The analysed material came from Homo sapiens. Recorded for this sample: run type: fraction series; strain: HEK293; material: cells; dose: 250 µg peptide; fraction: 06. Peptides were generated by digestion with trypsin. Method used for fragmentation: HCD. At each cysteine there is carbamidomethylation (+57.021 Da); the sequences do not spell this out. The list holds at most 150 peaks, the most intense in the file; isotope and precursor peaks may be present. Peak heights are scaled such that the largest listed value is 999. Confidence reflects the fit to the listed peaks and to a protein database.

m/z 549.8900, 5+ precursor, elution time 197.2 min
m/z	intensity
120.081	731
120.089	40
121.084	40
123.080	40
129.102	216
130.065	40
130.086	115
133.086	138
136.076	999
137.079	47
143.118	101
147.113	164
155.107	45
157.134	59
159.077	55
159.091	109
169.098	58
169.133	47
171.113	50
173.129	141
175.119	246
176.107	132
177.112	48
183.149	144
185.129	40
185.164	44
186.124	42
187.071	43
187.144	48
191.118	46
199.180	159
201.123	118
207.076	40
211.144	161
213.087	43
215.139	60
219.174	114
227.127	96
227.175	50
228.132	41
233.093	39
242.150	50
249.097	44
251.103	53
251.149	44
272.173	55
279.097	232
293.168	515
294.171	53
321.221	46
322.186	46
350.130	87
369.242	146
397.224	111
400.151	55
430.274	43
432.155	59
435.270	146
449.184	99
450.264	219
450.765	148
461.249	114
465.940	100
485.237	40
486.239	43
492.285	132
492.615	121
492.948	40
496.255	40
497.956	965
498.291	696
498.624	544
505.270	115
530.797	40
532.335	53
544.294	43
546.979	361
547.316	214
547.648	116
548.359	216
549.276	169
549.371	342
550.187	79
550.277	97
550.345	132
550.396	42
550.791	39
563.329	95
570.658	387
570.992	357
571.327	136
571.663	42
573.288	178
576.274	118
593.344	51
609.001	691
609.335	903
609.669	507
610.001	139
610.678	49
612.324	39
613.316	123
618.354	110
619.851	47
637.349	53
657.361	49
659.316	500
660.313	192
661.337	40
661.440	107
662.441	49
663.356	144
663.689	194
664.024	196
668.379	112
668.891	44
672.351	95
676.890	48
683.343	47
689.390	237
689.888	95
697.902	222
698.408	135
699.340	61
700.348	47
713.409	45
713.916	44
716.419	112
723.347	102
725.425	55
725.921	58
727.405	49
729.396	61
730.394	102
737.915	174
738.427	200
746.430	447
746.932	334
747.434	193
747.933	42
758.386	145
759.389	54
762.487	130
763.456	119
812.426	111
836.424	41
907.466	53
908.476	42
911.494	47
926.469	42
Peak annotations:
120.081 → immonium F
121.084 → immonium F 13C
136.076 → immonium Y
137.079 → immonium Y 13C
159.077 → int. DA-CO
159.091 → immonium W
175.119 → y1
183.149 → a2
187.071 → int. DA
211.144 → b2
251.103 → int. YD-CO
272.173 → y2
279.097 → int. YD
397.224 → b3
449.184 → int. WFD
450.264 → y7(2+)
450.765 → y7(2+) 13C
497.956 → y12(3+)
498.291 → y12(3+) 13C
498.624 → y12(3+) 13C2
544.294 → b4
546.979 → y13(3+)
547.316 → y13(3+) 13C
547.648 → y13(3+) 13C2
570.658 → y14(3+)
570.992 → y14(3+) 13C
571.327 → y14(3+) 13C2
571.663 → y14(3+) 13C3
593.344 → int. PPLRE
609.001 → y15(3+)
609.335 → y15(3+) 13C
609.669 → y15(3+) 13C2
610.001 → y15(3+) 13C3
659.316 → b5
660.313 → b5 13C
663.356 → y16(3+)
663.689 → y16(3+) 13C
664.024 → y16(3+) 13C2
689.390 → y11-NH3(2+)
689.888 → y11-NH3(2+) 13C
697.902 → y11(2+)
698.408 → y11(2+) 13C
730.394 → a6
737.915 → y12-NH3(2+)
746.430 → y12(2+)
746.932 → y12(2+) 13C
747.434 → y12(2+) 13C2
747.933 → y12(2+) 13C3
758.386 → b6
759.389 → b6 13C
Peptide call: PLWFDVYDAFPPLREPVFQRPR
Match confidence: high
Other possibilities: none
PTMs: none; Formula: C133H189N33O31; Theoretical neutral mass: 2744.4227 Da; Precursor mass error: -3.3 ppm; Share of listed intensity explained: 61%; Bond coverage: 13 of 21; Organism: Homo sapiens; Order not fixed by the main ion series: P1-L2, P12-E15, P16-R20